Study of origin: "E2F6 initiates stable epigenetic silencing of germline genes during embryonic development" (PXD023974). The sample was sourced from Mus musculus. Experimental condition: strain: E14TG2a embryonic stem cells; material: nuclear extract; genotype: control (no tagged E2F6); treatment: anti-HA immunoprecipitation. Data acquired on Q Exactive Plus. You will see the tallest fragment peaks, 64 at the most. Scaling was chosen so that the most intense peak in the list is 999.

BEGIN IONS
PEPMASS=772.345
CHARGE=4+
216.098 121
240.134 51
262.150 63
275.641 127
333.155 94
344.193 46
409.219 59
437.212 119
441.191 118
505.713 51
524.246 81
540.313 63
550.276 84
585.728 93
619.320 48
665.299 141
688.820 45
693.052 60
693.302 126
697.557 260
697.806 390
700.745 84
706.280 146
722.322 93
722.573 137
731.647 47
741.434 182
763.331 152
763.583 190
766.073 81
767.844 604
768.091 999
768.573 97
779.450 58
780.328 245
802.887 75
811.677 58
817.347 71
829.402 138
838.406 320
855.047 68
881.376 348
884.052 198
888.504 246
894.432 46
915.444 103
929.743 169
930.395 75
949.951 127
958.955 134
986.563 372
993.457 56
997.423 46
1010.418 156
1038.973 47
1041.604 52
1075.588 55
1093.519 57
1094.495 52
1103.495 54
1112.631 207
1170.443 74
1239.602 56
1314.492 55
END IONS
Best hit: EAVHSLQEQAPREEAPGSC[+57.0215]ETDDC[+57.0215]KSR (confidence 99%)
Mods: carbamidomethylation on C19 and carbamidomethylation on C24
Molecular formula: C122H196N40O50S2
Calculated mass: 3085.3465 Da
Explained intensity: 71%
Backbone bonds with an ion: 18 of 26
Protein match: NEDD4-binding protein 3 (N4bp3, Q8C7U1)
Organism: Mus musculus
Fragment ions: 262.150 [y2] | 550.276 [y4] | 275.641 [y4++] | 665.299 [y5] | 333.155 [y5++] | 780.328 [y6] | 881.376 [y7] | 441.191 [y7++] | 1010.418 [y8] | 505.713 [y8++] | 1170.443 [y9] | 585.728 [y9++] | 1314.492 [y11] | 706.280 [y12++] | 997.423 [y17++] | 731.647 [y19+++] | 817.347 [y21+++] | 855.047 [y22+++] | 884.052 [y23+++] | 929.743 [y24+++] | 697.557 [y24++++] | 722.322 [y25++++] | 437.212 [b4] | 524.246 [b5] | 894.432 [b8] | 1093.519 [b10] | 802.887 [b14++] | 838.406 [b15++] | 915.444 [b17++] | 958.955 [b18++] | 1038.973 [b19++] | 1103.495 [b20++] | 619.320 [b6-H2O] | 829.402 [b15-H2O++] | 949.951 [b18-H2O++] | 1094.495 [b20-H2O++] | 409.219 [a4] | 767.844 [parent-H2O++++] | 768.091 [parent-NH3++++] | 697.806 [y24++++ M+1] | 722.573 [y25++++ M+1]